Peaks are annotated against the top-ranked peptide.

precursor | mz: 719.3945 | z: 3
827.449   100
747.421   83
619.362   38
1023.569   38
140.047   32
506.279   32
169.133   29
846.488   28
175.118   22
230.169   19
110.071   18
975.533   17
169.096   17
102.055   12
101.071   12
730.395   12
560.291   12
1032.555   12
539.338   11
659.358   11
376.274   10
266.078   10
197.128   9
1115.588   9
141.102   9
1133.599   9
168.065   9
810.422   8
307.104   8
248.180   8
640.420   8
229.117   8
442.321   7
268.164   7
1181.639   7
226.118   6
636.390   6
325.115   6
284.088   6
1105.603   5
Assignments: 175.118 is y1 +R; 560.291 is y4 +TFH; 659.358 is y5 +V; 730.395 is y6 +A; 827.449 is y7 +P; 1023.569 is y9 +PV; 1181.639 is y11 +GT; 506.279 is b2 +(+229.16)-FE; 619.362 is b3 +I; 747.421 is b4 +Q; 846.488 is b5 +V; 975.533 is b6 +E; 1032.555 is b7 +G; 1133.599 is b8 +T; 810.422 is y7-NH3; 1115.588 is b8-H2O; 1105.603 is a8; 141.102 is int. PA-CO; 169.096 is int. PA; 169.133 is int. PV-CO; 197.128 is int. PV; 229.117 is int. VE; 268.164 is int. VPA; 101.071 is Q immonium; 102.055 is E immonium; 110.071 is H immonium; 230.169 is whole tag
Candidate sequences:
1. (+229.16)-FEIQVEGTPVPAVTFHR [0.99]
Mods: a TMT 6/10/11-plex tag on the N-terminus
Molecular formula: C97[13C]4H155N24[15N]O27
Theoretical neutral mass: 2155.1629 Da
Precursor error: -0.6 ppm
Backbone bonds with an ion: 12 of 16
Protein: Ig-like domain-containing protein (NEMVEDRAFT_v1g61775, A7RGL4)
Protein positions: 20-36
Precursor neutral mass: 2155.162 Da
Residues the ladder does not order: F1-E2, P9-V10, T14-H16

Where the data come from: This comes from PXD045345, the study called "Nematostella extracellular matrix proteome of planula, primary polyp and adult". Organism of origin: Nematostella vectensis. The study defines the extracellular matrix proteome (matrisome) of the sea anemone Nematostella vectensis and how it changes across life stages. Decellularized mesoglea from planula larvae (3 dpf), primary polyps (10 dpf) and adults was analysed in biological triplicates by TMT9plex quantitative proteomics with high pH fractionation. Recorded for this sample: material: decellularized mesoglea (extracellular matrix). Peptides were produced with trypsin as the protease. For these measurements the instrument was Q Exactive.